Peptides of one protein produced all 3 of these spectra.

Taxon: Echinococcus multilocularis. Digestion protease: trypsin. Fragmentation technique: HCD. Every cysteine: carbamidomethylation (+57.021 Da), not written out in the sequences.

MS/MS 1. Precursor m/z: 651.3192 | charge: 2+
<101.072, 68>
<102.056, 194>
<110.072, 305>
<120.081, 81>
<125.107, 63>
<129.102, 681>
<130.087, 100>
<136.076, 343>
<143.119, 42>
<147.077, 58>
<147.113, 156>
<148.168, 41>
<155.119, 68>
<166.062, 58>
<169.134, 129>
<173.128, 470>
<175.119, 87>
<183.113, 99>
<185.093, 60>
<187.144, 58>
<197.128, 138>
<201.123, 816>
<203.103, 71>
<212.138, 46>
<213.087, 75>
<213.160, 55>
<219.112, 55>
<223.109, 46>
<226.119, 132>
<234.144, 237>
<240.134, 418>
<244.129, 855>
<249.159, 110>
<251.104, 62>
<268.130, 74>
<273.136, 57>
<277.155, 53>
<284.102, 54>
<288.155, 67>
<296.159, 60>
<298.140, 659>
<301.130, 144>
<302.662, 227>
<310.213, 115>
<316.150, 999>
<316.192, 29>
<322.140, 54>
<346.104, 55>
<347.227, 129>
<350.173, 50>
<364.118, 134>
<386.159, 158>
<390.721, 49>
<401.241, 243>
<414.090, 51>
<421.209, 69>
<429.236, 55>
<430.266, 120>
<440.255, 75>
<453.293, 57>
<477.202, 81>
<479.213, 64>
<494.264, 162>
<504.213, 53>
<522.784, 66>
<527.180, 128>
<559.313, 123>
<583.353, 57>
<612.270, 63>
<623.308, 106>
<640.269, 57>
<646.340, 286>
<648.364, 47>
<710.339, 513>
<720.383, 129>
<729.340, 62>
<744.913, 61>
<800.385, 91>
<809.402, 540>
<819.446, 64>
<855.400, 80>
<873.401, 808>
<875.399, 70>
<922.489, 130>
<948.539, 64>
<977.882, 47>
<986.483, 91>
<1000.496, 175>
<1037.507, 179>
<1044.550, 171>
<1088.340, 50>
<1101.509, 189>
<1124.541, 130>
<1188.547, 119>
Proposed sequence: LSDIYSEM(+15.99)ISK
Estimated probability: 0.99
Peaks accounted for: 316.150 -> b3, 201.123 -> b2, 873.401 -> y7, 129.102 -> y1-H2O, 298.140 -> b3-H2O, 809.402 -> y7-CH4SO, 710.339 -> y6, 173.128 -> a2, 136.076 -> immonium Y, 646.340 -> y6-CH4SO, 401.241 -> a4, 234.144 -> y2, 102.056 -> immonium E, 1101.509 -> y9, 494.264 -> y4, 147.113 -> y1, 364.118 -> int SEM(+15.99), 1124.541 -> y10-CH4SO, 922.489 -> y8-CH4SO, 347.227 -> y3, 527.180 -> int YSEM(+15.99), 559.313 -> y5-CH4SO, 430.266 -> y4-CH4SO, 1188.547 -> y10, 249.159 -> int IY-CO, 623.308 -> y5, 130.087 -> y1-NH3, 183.113 -> b2-H2O, 986.483 -> y8, 477.202 -> int SEM(+15.99)I, 855.400 -> y7-H2O, 288.155 -> a3, 479.213 -> int SDIY, 251.104 -> int YS, 346.104 -> int SEM(+15.99)-H2O, 429.236 -> b4, 277.155 -> int IY, 223.109 -> int YS-CO

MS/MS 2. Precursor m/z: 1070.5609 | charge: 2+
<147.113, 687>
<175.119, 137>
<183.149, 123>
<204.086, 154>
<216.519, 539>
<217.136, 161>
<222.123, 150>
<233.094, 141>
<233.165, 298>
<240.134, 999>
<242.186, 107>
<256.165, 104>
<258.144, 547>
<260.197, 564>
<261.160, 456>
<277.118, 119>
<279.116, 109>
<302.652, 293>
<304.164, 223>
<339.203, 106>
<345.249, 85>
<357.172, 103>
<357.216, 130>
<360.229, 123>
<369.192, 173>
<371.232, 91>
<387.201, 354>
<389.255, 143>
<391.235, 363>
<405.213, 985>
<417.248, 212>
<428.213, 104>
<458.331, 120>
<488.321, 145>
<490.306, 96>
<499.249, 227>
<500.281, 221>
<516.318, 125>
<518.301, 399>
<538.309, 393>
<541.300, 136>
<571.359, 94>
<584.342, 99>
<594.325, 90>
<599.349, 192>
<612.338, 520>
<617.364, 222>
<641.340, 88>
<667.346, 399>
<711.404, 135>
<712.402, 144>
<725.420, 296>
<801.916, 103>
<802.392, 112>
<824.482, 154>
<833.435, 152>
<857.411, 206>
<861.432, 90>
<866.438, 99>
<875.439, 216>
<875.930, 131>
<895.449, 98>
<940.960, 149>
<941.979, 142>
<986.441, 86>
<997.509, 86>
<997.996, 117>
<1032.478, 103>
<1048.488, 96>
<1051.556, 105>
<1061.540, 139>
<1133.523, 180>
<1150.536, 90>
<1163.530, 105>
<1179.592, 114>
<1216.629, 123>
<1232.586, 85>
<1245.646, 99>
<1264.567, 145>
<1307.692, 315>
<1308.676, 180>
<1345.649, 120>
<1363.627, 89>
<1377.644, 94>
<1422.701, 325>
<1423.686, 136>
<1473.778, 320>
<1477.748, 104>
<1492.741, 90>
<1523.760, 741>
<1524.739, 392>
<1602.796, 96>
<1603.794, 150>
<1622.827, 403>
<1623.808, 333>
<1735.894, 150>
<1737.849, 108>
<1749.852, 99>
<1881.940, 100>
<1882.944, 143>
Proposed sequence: EKFLVTDQQRIDEFMIK
Estimated probability: 0.99
Peaks accounted for: 240.134 -> b2-H2O, 405.213 -> b3, 1523.760 -> y12, 147.113 -> y1, 260.197 -> y2, 258.144 -> b2, 261.160 -> int FL, 1622.827 -> y13, 518.301 -> b4, 667.346 -> y5, 538.309 -> y4, 391.235 -> y3, 387.201 -> b3-H2O, 1422.701 -> y11, 1473.778 -> b12, 1307.692 -> y10, 233.165 -> int FL-CO, 617.364 -> b5, 500.281 -> b4-H2O, 875.439 -> b14^2+, 599.349 -> b5-H2O, 833.435 -> b7, 1735.894 -> y14, 1603.794 -> b13 isotope, 940.960 -> b15^2+, 488.321 -> int KFLV, 1882.944 -> y15, 389.255 -> int KFL, 941.979 -> y15^2+, 1061.540 -> prec-H2O^2+, 360.229 -> int FLV, 277.118 -> int EF, 279.116 -> int FM, 242.186 -> y2-H2O, 1051.556 -> y8, 801.916 -> b13^2+, 1749.852 -> b14, 866.438 -> b14-H2O^2+, 1245.646 -> b10, 895.449 -> y7, 1602.796 -> b13, 997.509 -> b16^2+

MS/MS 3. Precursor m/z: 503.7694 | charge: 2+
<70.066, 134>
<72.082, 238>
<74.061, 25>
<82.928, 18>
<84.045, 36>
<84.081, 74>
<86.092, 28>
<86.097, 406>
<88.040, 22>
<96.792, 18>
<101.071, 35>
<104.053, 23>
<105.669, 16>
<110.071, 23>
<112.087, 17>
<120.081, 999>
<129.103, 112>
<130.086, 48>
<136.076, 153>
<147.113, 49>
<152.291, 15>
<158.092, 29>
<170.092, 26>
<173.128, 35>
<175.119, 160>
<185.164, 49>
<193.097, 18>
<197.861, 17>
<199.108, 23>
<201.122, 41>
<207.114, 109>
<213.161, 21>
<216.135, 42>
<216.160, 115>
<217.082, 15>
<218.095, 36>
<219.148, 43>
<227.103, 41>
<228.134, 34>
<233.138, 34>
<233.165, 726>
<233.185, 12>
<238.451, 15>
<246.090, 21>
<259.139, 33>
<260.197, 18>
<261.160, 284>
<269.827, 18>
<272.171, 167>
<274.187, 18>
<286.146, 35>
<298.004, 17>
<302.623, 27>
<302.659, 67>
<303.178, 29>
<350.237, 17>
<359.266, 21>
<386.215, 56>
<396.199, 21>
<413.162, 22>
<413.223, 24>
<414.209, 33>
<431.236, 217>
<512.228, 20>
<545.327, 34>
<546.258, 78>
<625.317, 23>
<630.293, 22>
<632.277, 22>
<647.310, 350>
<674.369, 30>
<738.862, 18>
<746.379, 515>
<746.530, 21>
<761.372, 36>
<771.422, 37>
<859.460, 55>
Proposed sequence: FLVTDQQR
Estimated probability: 0.99
Peaks accounted for: 120.081 -> immonium F, 233.165 -> a2, 746.379 -> y6, 86.097 -> immonium L/I, 647.310 -> y5, 261.160 -> b2, 72.082 -> immonium V, 431.236 -> y3, 175.119 -> y1, 546.258 -> y4, 859.460 -> y7, 185.164 -> int LV-CO, 201.122 -> int VT, 84.045 -> immonium Q-NH3, 101.071 -> immonium Q, 173.128 -> int VT-CO, 414.209 -> y3-NH3, 158.092 -> y1-NH3, 303.178 -> y2, 74.061 -> immonium T, 413.223 -> y3-H2O, 88.040 -> immonium D, 213.161 -> int LV, 112.087 -> immonium R-NH3, 217.082 -> int TD

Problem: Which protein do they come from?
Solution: Enolase (EmuJ_000514200, A0A068Y6F2).

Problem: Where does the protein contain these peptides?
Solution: EKFLVTDQQRIDEFMIK (80-96), FLVTDQQR (82-89), LSDIYSEMISK (277-287).

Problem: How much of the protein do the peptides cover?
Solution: 6% of the protein: 28 of 433 residues.